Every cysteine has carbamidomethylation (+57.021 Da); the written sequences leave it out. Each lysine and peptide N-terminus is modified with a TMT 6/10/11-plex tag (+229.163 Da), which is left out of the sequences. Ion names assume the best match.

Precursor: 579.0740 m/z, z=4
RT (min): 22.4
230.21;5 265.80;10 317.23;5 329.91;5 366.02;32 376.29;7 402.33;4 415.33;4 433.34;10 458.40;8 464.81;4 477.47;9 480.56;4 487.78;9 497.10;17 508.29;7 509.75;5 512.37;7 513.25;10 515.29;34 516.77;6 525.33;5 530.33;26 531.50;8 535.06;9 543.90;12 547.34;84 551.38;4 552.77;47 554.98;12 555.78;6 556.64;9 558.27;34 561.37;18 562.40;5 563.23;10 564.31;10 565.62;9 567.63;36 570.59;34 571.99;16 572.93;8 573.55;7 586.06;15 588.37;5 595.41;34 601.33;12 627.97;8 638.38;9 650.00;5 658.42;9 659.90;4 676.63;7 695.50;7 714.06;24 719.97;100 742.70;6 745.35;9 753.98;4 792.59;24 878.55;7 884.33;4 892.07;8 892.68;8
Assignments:
y1 376.29
y2 433.34
y3 530.33
y3^2 265.80
y4 601.33
y5 658.42
y7 884.33
y9^2 650.00
y12^2 792.59
y14^2 878.55
y14^3 586.06
y15^3 638.38
b2 402.33
b3 558.27
b5^2 366.02
b8^2 508.29
b9^3 458.40
b10^3 477.47
b12^3 552.77
b14^2 892.68
b14^3 595.41
b15^3 627.97
y3-H2O 512.37
y3-NH3 513.25
y3 isotope 531.50
What it could be:
  GDRGDVGEKGPEGAPGK | 0.99
Elemental formula: C90[13C]12H168N25[15N]3O32; Calculated monoisotopic mass: 2312.2693 Da; Error: -1.0 ppm; Backbone bonds with an ion: 11 of 16; Neutral mass: 2312.267 Da

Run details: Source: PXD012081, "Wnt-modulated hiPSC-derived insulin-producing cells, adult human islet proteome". The sample was obtained from Homo sapiens. Experimental condition: run type: fraction series; material: hiPSC-derived pancreatic endocrine cells and adult pancreatic islets (mixed in TMT pool); extract: basic pH reversed-phase peptide fraction. Peptides were generated by digestion with trypsin. The peptide ions were fragmented by CID; the mass spectrometer was Orbitrap Fusion. Low-resolution MS/MS; allow 0.5 m/z on fragment masses.